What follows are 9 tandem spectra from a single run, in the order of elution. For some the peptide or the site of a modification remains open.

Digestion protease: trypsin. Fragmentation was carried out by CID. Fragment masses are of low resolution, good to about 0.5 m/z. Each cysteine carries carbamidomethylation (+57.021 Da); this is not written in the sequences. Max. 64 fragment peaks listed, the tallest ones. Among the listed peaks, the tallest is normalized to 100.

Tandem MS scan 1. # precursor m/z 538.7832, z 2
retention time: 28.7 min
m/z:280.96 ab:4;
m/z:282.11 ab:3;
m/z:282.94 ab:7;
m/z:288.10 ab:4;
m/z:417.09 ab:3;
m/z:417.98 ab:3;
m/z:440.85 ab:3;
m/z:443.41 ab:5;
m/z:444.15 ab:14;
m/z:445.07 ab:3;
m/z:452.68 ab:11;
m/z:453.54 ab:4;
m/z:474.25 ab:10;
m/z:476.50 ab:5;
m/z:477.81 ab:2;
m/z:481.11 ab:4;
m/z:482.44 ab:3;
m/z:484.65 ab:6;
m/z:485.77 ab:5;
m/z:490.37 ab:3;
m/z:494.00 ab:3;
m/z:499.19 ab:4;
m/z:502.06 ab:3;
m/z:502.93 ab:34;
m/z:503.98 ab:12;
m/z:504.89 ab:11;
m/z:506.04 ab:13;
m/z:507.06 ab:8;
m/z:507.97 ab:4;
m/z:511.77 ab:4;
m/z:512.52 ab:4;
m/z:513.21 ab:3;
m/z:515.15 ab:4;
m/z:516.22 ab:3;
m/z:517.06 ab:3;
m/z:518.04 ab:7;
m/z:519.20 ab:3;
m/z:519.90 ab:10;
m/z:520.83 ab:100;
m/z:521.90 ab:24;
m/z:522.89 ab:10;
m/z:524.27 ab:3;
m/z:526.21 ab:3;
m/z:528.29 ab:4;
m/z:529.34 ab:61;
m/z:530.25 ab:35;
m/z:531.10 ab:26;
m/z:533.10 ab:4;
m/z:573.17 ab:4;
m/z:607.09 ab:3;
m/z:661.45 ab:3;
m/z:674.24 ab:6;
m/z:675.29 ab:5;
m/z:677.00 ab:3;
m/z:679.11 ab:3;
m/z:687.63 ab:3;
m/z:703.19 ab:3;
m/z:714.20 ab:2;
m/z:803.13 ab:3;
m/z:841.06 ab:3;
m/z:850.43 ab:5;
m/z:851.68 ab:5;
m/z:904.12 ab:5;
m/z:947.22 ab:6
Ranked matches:
  ATTETVDALR - 65%
Precursor neutral mass: 1075.552 Da
Peak annotations: 288.10 = y2, 452.68 = y8²⁺, 474.25 = y4, 502.93 = y9²⁺, 529.34 = prec-H2O²⁺, 573.17 = y5, 674.24 = y6

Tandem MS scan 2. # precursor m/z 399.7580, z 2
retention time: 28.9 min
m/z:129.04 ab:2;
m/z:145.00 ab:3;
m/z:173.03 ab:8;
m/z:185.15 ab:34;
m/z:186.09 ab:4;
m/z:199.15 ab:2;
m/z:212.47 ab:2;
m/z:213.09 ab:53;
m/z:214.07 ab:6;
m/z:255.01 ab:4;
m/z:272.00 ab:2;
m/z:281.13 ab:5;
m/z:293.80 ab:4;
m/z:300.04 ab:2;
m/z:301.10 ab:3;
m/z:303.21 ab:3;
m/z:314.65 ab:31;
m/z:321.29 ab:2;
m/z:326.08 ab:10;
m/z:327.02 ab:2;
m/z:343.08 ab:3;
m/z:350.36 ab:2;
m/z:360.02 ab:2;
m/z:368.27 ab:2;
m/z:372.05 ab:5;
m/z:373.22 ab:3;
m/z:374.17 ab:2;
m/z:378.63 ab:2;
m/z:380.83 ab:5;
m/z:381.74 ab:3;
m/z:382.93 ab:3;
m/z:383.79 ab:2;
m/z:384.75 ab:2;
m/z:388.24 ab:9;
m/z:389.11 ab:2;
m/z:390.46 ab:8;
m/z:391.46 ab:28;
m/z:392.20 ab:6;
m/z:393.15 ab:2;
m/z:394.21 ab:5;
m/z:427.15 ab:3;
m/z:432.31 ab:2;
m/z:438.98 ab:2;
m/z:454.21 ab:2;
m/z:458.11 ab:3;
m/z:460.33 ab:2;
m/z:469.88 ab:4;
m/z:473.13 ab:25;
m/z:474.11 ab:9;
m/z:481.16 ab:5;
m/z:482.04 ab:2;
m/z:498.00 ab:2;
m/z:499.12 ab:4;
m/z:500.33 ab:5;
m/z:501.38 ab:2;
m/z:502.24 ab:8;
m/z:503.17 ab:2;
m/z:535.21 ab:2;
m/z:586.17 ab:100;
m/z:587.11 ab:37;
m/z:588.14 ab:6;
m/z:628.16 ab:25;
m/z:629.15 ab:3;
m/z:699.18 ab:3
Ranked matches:
  VIITAPGK - 30%
  VLITAPGK - 30%
Precursor neutral mass: 797.501 Da
Peak annotations under the best match: 129.04 = y1-H2O, 185.15 = a2, 213.09 = b2, 301.10 = y3, 326.08 = b3, 372.05 = y4, 391.46 = prec-NH3²⁺, 427.15 = b4, 473.13 = y5, 474.11 = y5 isotope, 586.17 = y6, 587.11 = y6 isotope

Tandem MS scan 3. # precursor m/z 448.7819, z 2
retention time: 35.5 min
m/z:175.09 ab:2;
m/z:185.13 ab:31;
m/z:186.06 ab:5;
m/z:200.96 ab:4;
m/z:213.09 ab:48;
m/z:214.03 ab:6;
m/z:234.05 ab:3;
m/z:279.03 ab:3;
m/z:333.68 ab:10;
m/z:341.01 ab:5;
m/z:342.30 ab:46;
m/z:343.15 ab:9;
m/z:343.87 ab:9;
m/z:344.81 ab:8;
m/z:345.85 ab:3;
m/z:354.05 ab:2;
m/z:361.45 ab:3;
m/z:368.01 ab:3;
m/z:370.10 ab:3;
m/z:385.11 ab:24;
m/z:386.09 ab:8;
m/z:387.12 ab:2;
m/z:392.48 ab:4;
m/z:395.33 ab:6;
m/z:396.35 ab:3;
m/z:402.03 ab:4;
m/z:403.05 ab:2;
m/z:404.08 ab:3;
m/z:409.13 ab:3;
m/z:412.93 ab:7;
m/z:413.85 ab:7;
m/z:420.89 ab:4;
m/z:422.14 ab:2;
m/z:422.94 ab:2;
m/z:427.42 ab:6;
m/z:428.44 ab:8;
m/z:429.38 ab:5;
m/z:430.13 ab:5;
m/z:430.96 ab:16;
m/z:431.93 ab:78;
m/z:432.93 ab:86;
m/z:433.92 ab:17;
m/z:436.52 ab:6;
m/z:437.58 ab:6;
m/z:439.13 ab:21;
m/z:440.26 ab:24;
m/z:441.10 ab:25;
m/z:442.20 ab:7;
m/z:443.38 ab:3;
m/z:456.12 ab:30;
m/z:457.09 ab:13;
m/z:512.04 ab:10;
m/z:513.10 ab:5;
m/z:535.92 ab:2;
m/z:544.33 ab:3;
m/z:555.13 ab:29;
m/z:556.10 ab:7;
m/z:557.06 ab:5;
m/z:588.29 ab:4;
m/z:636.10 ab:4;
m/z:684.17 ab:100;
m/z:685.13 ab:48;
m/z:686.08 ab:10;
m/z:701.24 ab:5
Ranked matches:
  VIEVAPIR - 60%
Precursor neutral mass: 895.549 Da
Peak annotations: 175.09 = y1, 185.13 = a2, 213.09 = b2, 333.68 = y6-H2O²⁺, 385.11 = y3, 386.09 = y3 isotope, 439.13 = y4-NH3, 441.10 = b4, 442.20 = b4 isotope, 456.12 = y4, 512.04 = b5, 555.13 = y5, 556.10 = y5 isotope, 684.17 = y6, 685.13 = y6 isotope

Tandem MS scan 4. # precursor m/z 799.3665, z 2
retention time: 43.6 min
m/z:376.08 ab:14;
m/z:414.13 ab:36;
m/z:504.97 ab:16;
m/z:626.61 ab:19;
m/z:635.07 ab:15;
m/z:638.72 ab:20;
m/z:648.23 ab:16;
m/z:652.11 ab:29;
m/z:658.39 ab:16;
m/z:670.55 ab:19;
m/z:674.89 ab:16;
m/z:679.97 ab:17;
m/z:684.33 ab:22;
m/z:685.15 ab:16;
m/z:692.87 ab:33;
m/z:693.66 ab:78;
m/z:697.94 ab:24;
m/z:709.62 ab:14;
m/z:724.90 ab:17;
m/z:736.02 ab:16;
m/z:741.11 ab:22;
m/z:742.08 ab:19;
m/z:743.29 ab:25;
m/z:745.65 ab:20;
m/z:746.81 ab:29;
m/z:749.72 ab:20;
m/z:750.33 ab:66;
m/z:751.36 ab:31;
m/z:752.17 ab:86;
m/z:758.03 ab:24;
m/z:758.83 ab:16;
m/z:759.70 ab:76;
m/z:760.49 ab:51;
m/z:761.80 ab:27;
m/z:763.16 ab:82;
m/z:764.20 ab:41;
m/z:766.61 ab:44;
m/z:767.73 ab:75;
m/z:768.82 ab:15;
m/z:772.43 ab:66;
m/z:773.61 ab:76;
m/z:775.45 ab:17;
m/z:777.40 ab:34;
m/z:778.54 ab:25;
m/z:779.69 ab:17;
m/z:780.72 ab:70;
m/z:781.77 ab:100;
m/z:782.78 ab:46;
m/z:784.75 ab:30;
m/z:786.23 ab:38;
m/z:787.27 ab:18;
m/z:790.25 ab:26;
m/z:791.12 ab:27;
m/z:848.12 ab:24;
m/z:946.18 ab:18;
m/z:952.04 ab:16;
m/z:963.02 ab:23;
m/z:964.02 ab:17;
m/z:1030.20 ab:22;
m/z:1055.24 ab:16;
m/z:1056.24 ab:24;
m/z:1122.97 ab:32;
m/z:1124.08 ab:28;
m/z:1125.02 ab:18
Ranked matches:
  LVYVCDPVM[+15.9949]GDEGK - 85%
Elemental formula: C68H108N16O24S2 | Precursor mass error: +1.3 ppm | Matched intensity: 9% | Cleavages seen: 4 of 13 | Precursor neutral mass: 1596.718 Da
Peak annotations: 376.08 = b3, 504.97 = y5, 635.07 = b5 or y6-NH3, 652.11 = y6, 750.33 = b6, 790.25 = prec-H2O²⁺, 848.12 = y8

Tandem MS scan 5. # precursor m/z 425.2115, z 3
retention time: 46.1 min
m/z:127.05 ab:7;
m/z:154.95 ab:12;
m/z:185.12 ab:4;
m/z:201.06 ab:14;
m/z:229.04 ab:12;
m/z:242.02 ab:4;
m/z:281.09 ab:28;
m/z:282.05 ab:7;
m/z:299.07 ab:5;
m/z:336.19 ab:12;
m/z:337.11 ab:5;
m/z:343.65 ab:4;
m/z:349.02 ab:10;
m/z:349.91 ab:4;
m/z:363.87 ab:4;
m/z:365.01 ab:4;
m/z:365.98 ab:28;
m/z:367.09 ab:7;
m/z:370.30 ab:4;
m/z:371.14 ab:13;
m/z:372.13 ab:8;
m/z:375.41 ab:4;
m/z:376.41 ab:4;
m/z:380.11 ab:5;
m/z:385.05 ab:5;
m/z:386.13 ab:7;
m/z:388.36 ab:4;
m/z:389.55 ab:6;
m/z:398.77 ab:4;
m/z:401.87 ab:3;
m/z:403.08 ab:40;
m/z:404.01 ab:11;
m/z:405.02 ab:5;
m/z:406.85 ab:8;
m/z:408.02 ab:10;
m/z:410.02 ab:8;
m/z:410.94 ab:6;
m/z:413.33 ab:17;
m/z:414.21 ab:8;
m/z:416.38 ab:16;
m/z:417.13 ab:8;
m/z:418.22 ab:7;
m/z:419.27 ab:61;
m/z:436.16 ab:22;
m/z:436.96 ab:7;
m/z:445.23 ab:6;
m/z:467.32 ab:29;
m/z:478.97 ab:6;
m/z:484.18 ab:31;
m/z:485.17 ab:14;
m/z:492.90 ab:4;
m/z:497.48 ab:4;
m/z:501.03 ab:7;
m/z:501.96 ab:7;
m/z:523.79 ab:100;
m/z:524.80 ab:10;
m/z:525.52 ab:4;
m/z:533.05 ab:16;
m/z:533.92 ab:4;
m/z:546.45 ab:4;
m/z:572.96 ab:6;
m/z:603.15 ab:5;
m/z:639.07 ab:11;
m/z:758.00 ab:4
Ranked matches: unknown
Precursor neutral mass: 1272.613 Da

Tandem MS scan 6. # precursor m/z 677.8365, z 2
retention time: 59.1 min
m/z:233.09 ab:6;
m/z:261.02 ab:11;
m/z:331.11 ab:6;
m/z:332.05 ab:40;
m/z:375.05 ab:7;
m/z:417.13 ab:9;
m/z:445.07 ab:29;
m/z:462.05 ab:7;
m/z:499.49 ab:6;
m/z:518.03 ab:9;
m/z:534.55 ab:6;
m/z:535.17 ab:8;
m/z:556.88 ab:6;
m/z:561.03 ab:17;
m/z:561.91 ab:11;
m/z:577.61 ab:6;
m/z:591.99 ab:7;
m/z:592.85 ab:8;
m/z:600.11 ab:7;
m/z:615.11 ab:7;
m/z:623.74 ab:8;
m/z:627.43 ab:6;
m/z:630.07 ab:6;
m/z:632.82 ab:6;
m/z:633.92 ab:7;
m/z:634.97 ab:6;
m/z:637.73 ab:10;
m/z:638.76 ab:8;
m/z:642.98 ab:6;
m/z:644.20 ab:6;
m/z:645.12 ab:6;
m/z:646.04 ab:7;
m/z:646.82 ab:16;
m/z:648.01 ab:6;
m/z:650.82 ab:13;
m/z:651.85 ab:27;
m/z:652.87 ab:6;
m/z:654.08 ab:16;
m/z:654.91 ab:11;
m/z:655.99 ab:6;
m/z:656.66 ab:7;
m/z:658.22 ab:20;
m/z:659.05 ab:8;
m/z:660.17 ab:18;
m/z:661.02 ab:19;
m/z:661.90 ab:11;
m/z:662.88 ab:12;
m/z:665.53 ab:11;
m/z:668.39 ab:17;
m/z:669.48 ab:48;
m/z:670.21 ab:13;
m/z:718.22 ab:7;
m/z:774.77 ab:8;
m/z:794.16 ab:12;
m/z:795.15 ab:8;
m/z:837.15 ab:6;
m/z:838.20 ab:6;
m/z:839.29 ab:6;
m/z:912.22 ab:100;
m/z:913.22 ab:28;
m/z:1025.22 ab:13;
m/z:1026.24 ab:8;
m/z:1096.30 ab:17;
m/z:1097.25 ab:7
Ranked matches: none found
Precursor neutral mass: 1353.658 Da

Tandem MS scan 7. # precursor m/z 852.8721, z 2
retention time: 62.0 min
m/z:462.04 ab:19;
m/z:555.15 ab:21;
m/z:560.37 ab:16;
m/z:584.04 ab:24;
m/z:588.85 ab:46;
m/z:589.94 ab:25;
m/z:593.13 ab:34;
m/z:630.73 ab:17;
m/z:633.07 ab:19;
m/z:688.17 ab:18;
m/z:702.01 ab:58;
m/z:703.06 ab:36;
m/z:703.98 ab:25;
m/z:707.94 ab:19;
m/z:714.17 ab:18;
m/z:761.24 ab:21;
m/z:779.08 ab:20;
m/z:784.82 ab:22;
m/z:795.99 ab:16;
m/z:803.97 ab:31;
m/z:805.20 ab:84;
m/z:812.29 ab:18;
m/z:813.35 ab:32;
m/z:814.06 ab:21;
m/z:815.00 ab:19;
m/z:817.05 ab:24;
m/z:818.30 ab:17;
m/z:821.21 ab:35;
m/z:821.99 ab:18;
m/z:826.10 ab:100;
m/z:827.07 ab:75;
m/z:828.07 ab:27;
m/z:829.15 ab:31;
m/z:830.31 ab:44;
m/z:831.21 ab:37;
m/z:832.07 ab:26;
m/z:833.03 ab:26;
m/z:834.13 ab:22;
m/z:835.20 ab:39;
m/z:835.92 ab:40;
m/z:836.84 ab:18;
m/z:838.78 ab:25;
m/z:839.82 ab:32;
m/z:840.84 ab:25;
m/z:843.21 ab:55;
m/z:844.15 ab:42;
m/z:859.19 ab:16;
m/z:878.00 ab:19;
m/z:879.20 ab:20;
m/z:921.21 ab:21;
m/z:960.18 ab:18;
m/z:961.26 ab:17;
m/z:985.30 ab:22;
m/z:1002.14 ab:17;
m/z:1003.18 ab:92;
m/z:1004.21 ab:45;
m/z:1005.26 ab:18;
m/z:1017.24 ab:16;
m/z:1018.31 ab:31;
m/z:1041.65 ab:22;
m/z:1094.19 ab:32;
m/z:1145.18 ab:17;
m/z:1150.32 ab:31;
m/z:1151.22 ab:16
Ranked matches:
  CFGFVNFENADDAAK - 15%
  MGLCMGGHSAATAGNGGR - 10%
Precursor neutral mass: 1703.730 Da
Peak annotations under the best match: 1094.19 = y10

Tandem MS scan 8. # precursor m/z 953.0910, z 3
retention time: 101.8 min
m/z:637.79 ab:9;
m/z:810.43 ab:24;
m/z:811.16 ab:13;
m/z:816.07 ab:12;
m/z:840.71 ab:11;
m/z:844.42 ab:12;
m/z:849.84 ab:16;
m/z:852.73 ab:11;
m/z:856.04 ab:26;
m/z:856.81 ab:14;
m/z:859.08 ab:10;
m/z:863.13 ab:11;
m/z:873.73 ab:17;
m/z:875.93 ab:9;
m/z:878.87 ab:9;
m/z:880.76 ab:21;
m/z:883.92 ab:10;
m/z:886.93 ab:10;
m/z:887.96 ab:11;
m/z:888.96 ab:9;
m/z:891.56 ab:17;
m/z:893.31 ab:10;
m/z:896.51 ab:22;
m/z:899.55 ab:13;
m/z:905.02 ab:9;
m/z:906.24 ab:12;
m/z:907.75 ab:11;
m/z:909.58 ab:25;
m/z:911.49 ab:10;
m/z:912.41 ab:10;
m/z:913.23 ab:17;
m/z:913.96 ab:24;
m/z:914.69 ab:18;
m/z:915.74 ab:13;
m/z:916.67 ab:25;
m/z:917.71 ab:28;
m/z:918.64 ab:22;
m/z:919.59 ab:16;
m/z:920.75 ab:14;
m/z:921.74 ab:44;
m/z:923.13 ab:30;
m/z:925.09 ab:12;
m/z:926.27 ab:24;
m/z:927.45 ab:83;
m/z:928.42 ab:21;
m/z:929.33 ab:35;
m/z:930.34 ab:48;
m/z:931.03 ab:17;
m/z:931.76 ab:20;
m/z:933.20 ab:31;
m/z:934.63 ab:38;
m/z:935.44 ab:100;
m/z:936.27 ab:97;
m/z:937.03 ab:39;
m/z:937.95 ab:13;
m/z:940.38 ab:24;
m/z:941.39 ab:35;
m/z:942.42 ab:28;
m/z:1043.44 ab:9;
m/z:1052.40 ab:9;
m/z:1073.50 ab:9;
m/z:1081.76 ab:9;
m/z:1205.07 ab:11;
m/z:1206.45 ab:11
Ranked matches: unidentified
Precursor neutral mass: 2856.251 Da

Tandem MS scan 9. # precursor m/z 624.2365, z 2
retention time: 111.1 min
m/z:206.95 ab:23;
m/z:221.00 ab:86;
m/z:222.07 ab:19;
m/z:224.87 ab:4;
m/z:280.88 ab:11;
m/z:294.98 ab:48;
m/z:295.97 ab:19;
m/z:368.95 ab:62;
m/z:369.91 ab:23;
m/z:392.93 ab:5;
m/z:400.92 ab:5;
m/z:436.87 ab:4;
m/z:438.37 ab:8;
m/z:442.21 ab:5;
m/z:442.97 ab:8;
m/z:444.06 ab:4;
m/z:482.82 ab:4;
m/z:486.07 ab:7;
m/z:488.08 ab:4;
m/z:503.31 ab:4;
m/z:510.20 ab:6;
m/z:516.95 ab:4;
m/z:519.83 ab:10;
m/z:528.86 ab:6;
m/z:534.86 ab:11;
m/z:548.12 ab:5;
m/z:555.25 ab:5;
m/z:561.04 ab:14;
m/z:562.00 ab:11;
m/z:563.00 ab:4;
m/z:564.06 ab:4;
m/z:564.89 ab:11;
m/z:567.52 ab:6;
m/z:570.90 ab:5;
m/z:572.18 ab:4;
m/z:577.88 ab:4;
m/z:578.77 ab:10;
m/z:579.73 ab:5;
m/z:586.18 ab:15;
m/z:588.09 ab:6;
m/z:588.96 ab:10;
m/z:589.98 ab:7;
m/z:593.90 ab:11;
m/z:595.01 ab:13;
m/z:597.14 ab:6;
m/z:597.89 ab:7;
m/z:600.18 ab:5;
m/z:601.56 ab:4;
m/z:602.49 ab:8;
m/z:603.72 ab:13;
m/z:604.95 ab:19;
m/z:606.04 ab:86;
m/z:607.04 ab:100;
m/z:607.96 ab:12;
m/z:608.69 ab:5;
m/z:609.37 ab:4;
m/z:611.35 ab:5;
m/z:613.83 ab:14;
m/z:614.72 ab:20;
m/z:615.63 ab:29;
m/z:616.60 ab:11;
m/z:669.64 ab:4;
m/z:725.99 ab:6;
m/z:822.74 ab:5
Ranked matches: no reliable match
Precursor neutral mass: 1246.458 Da